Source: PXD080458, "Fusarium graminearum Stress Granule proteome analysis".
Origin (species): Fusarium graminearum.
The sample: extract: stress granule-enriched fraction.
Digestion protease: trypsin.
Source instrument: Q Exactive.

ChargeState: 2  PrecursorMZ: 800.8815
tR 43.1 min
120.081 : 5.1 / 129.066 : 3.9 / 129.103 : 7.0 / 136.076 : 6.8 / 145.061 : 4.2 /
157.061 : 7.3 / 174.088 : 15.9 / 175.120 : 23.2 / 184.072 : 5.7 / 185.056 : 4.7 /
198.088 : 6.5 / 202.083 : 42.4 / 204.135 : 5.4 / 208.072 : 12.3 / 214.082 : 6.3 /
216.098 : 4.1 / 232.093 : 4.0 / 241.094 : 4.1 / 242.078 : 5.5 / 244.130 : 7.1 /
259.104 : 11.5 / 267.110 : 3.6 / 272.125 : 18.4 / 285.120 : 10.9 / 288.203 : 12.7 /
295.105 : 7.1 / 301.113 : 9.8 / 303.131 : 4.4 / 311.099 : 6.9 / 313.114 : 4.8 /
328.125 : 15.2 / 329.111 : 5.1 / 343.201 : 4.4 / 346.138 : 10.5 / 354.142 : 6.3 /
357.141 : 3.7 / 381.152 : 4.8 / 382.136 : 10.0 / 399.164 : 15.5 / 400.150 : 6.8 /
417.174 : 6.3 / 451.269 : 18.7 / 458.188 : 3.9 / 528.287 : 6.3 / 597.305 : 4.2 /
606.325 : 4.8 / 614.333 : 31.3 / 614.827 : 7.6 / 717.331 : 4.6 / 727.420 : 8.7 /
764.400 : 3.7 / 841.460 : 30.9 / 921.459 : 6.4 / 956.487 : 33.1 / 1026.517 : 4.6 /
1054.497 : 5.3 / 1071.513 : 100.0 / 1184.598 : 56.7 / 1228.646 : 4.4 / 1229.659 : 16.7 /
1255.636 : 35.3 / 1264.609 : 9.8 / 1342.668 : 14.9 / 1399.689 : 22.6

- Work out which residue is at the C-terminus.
  Arginine (R).

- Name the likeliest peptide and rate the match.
  NSGSAIDDNIYYLR
P(correct): 99%

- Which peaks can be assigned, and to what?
  - 175.120: y1
- 288.203: y2
- 451.269: y3
- 614.333: y4
- 727.420: y5
- 841.460: y6
- 956.487: y7
- 1071.513: y8
- 1184.598: y9
- 1255.636: y10
- 1342.668: y11
- 1399.689: y12
- 202.083: b2
- 259.104: b3
- 346.138: b4
- 417.174: b5
- 597.305: y4-NH3
- 1054.497: y8-NH3
- 184.072: b2-H2O
- 185.056: b2-NH3
- 241.094: b3-H2O
- 242.078: b3-NH3
- 328.125: b4-H2O
- 329.111: b4-NH3
- 399.164: b5-H2O
- 400.150: b5-NH3
- 174.088: a2
- 145.061: internal SG
- 198.088: internal GSA-H2O
- 214.082: internal SGS-H2O
- 216.098: internal GSA
- 232.093: internal SGS
- 303.131: internal SGSA
- 458.188: internal IDDN
- 136.076: imm Y

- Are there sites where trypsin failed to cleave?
  The peptide contains none.

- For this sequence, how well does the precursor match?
  The calculated m/z equals 800.8837; accordingly, the error equals -2.8 ppm.

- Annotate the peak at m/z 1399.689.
  m/z 1399.689 represents y12, namely the last 12 residues (GSAIDDNIYYLR), charge 1+.

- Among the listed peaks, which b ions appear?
  b2, b3, b4 and b5.